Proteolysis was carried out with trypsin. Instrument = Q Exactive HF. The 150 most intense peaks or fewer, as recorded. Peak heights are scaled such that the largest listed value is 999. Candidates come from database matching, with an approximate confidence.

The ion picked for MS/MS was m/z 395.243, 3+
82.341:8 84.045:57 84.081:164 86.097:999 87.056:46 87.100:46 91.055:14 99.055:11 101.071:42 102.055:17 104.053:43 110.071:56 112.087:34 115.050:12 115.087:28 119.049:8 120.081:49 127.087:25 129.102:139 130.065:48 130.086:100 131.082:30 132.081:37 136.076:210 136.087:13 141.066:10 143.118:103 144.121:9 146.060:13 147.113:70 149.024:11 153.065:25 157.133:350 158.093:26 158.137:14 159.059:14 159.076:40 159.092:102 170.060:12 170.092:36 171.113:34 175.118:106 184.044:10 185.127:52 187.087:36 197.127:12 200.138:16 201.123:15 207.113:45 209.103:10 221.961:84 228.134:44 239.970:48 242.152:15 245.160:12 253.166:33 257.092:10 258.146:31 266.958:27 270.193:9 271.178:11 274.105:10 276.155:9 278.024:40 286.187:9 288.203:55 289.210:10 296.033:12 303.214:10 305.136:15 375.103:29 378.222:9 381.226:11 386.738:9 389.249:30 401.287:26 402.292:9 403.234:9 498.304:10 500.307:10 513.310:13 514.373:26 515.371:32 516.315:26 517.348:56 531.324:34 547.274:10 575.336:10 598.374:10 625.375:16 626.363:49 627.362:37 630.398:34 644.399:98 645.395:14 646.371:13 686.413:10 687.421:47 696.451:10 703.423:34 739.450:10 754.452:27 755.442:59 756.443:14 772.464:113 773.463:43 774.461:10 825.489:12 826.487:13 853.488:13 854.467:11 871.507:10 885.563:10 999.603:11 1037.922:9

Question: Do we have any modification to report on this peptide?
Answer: Nope.

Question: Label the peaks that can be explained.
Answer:
84.045	imm E-H2O
84.081	imm K-NH3
86.097	imm L/I
87.056	int GG-CO
87.100	imm L/I isotope
101.071	imm Q
102.055	imm E
112.087	imm R-NH3
115.050	int GG
129.102	y_1-H2O
130.086	y_1-NH3
143.118	int LG-CO
144.121	int LG-CO isotope
147.113	y_1
157.133	a_2
158.137	a_2 isotope
171.113	int LG
185.127	b_2
228.134	int LGG
242.152	b_3
258.146	y_2-H2O
270.193	int LR
276.155	y_2
378.222	y_6-NH3++
386.738	y_6++
498.304	int LRVE
500.307	y_9++
513.310	y_4-H2O
531.324	y_4
644.399	y_5
754.452	y_6-H2O
755.442	y_6-NH3
756.443	y_6-NH3 isotope
772.464	y_6
773.463	y_6 isotope
774.461	y_6 2nd isotope
885.563	y_7
999.603	y_9

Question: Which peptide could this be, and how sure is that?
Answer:
1. ALGGIQLRVEK (prob. 0.99)

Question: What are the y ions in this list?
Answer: y1, y2, y4, y5, y6, y7 and y9.

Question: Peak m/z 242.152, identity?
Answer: Peak m/z 242.152 -> b_3: the first 3 residues (ALG), charge 1+.

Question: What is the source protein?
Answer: Tol-Pal system protein TolQ (tolQ, A0A1I7MZQ1, Hyphomicrobium facile), residues 167 to 177 (other genes whose proteins hold it: 1).